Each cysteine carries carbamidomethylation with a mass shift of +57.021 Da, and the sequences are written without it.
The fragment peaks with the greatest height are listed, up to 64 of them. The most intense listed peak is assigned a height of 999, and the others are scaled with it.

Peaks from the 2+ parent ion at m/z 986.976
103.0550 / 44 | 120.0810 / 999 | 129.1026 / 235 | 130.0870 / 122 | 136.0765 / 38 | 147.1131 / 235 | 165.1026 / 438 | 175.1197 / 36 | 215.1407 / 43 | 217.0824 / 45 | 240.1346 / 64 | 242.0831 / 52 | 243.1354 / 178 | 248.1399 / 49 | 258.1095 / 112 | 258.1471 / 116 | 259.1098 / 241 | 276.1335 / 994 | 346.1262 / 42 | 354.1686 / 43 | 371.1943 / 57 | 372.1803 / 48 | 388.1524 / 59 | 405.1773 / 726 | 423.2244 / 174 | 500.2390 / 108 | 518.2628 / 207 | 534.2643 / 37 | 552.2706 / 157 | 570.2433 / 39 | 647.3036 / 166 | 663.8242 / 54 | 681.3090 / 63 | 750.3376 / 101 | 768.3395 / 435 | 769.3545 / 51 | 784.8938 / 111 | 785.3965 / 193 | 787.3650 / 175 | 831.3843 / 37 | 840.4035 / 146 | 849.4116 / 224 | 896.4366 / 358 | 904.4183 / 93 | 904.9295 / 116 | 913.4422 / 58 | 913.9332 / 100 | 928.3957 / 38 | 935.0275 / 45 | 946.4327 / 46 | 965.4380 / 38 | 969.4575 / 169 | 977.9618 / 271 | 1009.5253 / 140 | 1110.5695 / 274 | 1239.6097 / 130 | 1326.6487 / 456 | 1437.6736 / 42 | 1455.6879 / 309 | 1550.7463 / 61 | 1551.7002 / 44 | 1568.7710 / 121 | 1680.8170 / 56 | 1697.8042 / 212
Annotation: 147.1131 [y1], 423.2244 [y3], 552.2706 [y4], 681.3090 [y5], 768.3395 [y6], 896.4366 [y7], 1009.5253 [y8], 1110.5695 [y9], 1239.6097 [y10], 1326.6487 [y11], 663.8242 [y11++], 1455.6879 [y12], 1568.7710 [y13], 784.8938 [y13++], 913.4422 [y15++], 276.1335 [b2], 405.1773 [b3], 518.2628 [b4], 647.3036 [b5], 1550.7463 [b13], 1697.8042 [b14], 849.4116 [b14++], 913.9332 [b15++], 129.1026 [y1-H2O], 130.0870 [y1-NH3], 258.1471 [y2-H2O], 534.2643 [y4-H2O], 750.3376 [y6-H2O], 1437.6736 [y12-H2O], 259.1098 [b2-NH3], 388.1524 [b3-NH3], 840.4035 [b14-H2O++], 904.9295 [b15-H2O++], 248.1399 [a2], 977.9618 [precursor-H2O++], 215.1407 [TL internal], 217.0824 [ES internal], 243.1354 [EL internal], 258.1095 [QE internal], 346.1262 [ESE internal], 354.1686 [ELE-H2O internal], 371.1943 [QEL internal], 372.1803 [ELE internal], 500.2390 [QELE internal], 120.0810 [imm. F], 785.3965 [y13++ iso1]
Assignment: FQELESETLKSEEFQ(+0.98)K (confidence 99%)
Cleavages seen: 15 of 15

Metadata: The biological material was derived from Homo sapiens. Digestion: trypsin. Note that fragmentation was by HCD.